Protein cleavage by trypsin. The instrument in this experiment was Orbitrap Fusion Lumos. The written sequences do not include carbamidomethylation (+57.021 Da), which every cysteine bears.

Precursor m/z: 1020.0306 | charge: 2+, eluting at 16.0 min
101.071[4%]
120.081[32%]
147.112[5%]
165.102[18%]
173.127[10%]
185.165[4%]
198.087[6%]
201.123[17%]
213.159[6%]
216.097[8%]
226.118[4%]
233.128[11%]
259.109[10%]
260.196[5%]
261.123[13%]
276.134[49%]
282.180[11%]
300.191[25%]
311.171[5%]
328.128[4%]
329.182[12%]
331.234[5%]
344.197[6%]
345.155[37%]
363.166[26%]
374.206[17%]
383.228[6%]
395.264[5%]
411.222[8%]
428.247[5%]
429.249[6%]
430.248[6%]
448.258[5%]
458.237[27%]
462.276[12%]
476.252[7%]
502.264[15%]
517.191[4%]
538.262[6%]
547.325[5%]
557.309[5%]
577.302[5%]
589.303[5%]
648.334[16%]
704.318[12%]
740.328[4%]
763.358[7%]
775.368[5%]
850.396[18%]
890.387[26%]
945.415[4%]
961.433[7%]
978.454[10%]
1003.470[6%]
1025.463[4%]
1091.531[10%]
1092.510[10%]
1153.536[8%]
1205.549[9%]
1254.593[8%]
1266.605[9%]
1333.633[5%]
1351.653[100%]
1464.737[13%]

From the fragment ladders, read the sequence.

From precursor m/z 1020.0306 and charge 2+, the neutral mass comes to 2038.047 Da.

y ladder from the C-terminus, baseline water + proton = 19.018:
y1 147.112: +128.094 = K
y2 260.196: +113.084 = L/I
y3 331.234: +71.038 = A
y4 462.276: +131.042 = M
y5 577.302: +115.026 = D
y6 648.334: +71.032 = A
y7 763.358: +115.024 = D
y8 850.396: +87.038 = S
y9 978.454: +128.058 = Q
y10 1091.531: +113.077 = L/I
y11 1254.593: +163.062 = Y
y12 1351.653: +97.060 = P
y13 1464.737: +113.084 = L/I
From: last y ion; to: whole peptide (MH+); difference: 574.32 = a gap, not read here

b ladder, starting at 1.007 for a proton, read from the N-terminus:
b2 276.134: +275.127 = a gap, perhaps F + Q, or K + M(+15.99)
b3 363.166: +87.032 = S
b4 476.252: +113.086 = L/I

b 476.252 plus y 1464.737 differs from the neutral mass plus two protons by 99.07 = V

Reading, N- to C-terminus: {275.127}SLVLPYLQSDADMALK (unresolved stretches are given as masses). I and L are not distinguished.

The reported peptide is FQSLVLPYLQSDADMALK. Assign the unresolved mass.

FQ weighs 275.127, for the gap of 275.127.
Its calculated mass is 2038.045 Da, and the precursor gives 2038.047.

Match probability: 0.99
Assigned peaks: 147.112: y1, 260.196: y2, 331.234: y3, 462.276: y4, 577.302: y5, 648.334: y6, 763.358: y7, 850.396: y8, 978.454: y9, 1091.531: y10, 1254.593: y11, 1351.653: y12, 1464.737: y13, 276.134: b2, 363.166: b3, 476.252: b4, 961.433: y9-NH3, 1333.633: y12-H2O, 259.109: b2-NH3, 345.155: b3-H2O, 458.237: b4-H2O, 557.309: b5-H2O, 448.258: a4, 173.127: int SL-CO, 185.165: int LV-CO, 198.087: int QS-H2O, 201.123: int SL, 213.159: int LV, 216.097: int QS, 233.128: int PY-CO, 261.123: int PY, 282.180: int SLV-H2O, 300.191: int SLV, 311.171: int QSL-H2O, 329.182: int QSL, 374.206: int LPY, 428.247: int QSLV, 502.264: int PYLQ, 101.071: Imm-Q, 120.081: Imm-F